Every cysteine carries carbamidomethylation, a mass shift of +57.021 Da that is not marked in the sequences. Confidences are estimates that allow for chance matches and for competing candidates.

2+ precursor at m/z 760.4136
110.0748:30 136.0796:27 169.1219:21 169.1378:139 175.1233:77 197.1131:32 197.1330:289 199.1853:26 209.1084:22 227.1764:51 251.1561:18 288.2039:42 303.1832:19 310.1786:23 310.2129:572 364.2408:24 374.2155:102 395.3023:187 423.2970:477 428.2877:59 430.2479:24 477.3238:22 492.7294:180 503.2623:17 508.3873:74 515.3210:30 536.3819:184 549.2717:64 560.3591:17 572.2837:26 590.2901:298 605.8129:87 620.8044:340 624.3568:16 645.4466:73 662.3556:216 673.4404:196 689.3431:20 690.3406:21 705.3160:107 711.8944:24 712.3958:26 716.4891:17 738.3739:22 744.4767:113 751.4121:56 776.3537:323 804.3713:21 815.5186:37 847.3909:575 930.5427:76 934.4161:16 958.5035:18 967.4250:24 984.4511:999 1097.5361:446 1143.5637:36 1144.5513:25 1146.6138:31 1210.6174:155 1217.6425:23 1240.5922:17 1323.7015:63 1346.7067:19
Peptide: PVLLLHAADSEAQR 99%
Formula: C66H110N20O21; Monoisotopic mass: 1518.8154 Da; Error: -1.8 ppm; Protein match: Interleukin-17 receptor E (IL17RE, Q8NFR9); Precursor neutral mass: 1518.813 Da; Order taken from the database: A12-R14
Fragment ions:
- y3, 374.2155
- y4, 503.2623
- y5, 590.2901
- y6, 705.3160
- y7, 776.3537
- y8, 847.3909
- y9, 984.4511
- y9(2+), 492.7294
- y10, 1097.5361
- y10(2+), 549.2717
- y11, 1210.6174
- y11(2+), 605.8129
- y12, 1323.7015
- y12(2+), 662.3556
- y13(2+), 711.8944
- b3, 310.2129
- b4, 423.2970
- b5, 536.3819
- b6, 673.4404
- b7, 744.4767
- b8, 815.5186
- b9, 930.5427
- b11, 1146.6138
- y5-H2O, 572.2837
- y9-NH3, 967.4250
- a4, 395.3023
- a5, 508.3873
- a6, 645.4466
- p-H2O(2+), 751.4121
- LL internal, 227.1764
- y13(2+) 13C, 712.3958

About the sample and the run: The sample under study is from Homo sapiens. The digest was prepared with trypsin. These are HCD spectra.